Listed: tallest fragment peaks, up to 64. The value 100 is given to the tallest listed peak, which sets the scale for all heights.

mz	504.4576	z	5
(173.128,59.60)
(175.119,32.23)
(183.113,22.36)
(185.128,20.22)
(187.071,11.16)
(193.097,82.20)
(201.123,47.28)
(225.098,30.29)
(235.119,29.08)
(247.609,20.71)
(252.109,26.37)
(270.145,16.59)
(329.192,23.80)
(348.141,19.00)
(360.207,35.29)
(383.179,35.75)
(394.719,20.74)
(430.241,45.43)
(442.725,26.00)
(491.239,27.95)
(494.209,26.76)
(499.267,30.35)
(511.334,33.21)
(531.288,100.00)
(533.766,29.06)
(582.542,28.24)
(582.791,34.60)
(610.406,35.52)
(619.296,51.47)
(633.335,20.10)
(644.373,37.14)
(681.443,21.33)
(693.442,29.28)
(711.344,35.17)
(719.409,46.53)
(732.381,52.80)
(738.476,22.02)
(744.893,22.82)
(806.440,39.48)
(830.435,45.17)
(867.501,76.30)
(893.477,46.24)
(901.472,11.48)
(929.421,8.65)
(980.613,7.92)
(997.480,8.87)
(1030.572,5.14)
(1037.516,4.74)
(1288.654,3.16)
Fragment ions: 175.119 is y1 | 491.239 is y4 | 619.296 is y5 | 732.381 is y6 | 1030.572 is y9 | 1288.654 is y11 | 744.893 is y13^2 | 252.109 is b2 | 494.209 is b4 | 247.609 is b4^2 | 348.141 is b3-H2O
Leading candidate: HNNQQALSHSIEEGLKIQAMNR
ID confidence: 0.90
Not ruled out: none found
Calculated mass: 2517.2507 Da
Error: +0.4 ppm
Bond coverage: 9 of 21
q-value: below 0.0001
From protein: E3 ubiquitin-protein ligase RING2 (Rnf2, Q9CQJ4)
Observed mass: 2517.252 Da
Residues the ladder does not order: H1-N2, N3-Q4, Q5-H9, S10-I11, G14-K16, A19-N21

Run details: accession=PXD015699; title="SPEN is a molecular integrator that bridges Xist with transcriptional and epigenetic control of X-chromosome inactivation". The analysed material came from Mus musculus. Conditions of this sample: material: nuclear extract; extract: GFP-trap immunoprecipitate. Proteolytic enzyme: trypsin. Fragmentation by HCD; spectra measured on Q Exactive HF-X.